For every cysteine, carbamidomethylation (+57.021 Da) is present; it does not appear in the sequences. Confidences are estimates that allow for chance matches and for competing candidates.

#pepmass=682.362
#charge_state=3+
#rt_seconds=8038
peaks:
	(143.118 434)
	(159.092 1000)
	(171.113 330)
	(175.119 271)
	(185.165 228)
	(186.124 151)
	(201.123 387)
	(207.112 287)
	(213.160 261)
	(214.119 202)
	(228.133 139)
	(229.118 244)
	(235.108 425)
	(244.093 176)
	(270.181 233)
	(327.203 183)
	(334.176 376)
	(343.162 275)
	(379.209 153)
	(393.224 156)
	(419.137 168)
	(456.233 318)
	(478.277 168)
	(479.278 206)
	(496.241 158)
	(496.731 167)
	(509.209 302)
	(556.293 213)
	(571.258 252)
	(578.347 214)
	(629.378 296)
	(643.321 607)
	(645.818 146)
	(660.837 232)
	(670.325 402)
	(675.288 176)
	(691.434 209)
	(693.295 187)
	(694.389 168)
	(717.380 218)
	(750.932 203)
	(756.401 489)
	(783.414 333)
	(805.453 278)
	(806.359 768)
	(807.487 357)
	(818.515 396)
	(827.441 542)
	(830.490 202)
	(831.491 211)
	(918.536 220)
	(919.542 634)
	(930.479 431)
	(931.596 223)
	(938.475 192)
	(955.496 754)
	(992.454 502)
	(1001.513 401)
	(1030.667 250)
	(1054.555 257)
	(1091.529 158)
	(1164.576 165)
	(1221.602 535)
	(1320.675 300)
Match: GLVENVIVGYAFLVDSHGR (99%)
Calculated mass: 2044.0742 Da
Matched intensity: 28%
Cleavages seen: 13 of 18
Protein's organism: Nematostella vectensis
Neutral mass: 2044.064 Da
Stretches of unproven order: G1-L2, E4-V6, S16-G18
Peaks accounted for:
143.118: a2
171.113: b2
175.119: y1
270.181: b3
327.203: internal NVI
343.162: internal VEN
456.233: y4
496.241: b5-NH3
571.258: y5
660.837: y12++
670.325: y6
717.380: y13++
783.414: y7
930.479: y8
1001.513: y9
1164.576: y10
1221.602: y11
1320.675: y12

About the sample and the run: The sample originates from Nematostella vectensis. Digested with trypsin. Precursors were fragmented using HCD; instrument: Q Exactive.